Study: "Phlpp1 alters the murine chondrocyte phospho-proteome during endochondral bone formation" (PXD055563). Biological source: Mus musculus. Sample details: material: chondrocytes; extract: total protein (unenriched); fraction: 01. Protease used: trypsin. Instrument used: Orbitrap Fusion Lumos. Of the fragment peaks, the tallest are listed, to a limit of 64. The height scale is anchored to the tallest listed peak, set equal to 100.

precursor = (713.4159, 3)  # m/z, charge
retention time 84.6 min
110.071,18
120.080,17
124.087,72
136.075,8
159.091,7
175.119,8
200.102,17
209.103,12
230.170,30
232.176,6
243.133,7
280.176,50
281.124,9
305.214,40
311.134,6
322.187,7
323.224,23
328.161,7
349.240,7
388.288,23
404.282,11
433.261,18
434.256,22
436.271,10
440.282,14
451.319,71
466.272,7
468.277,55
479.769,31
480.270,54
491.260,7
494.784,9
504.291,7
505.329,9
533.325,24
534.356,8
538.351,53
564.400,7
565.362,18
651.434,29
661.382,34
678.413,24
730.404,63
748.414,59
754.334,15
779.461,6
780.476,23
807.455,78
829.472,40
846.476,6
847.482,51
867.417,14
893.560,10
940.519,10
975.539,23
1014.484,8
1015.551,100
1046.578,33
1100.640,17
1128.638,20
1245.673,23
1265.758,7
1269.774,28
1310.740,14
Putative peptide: [TMTpro]-EVQSVQAQALELSK[TMTpro] (confidence 99%)
Molecular formula: C81[13C]14H162N20[15N]4O30 | Theoretical neutral mass: 2137.2240 Da | Explained intensity: 40% | Bonds covered: 12 of 13 | Source protein: Protein PML (Pml, Q60953) | Position in protein: 433-446 | Measured neutral mass: 2137.226 Da | Order not fixed by the main ion series: Q8-A9
Fragment assignments:
y(1) +K[TMTpro]	451.319
y(2) +S	538.351
y(3) +L	651.434
y(4) +E	780.476
y(5) +L	893.560
b(1) +[TMTpro]-E	434.256
b(2) +V	533.325
b(3) +Q	661.382
b(4) +S	748.414
b(5) +V	847.482
b(6) +Q	975.539
b(7) +A	1046.578
b(9) +QA	1245.673
b(4)-H2O	730.404
b(5)-H2O	829.472
a(2)	505.329
internal QAQ	328.161
cleaved tag	305.214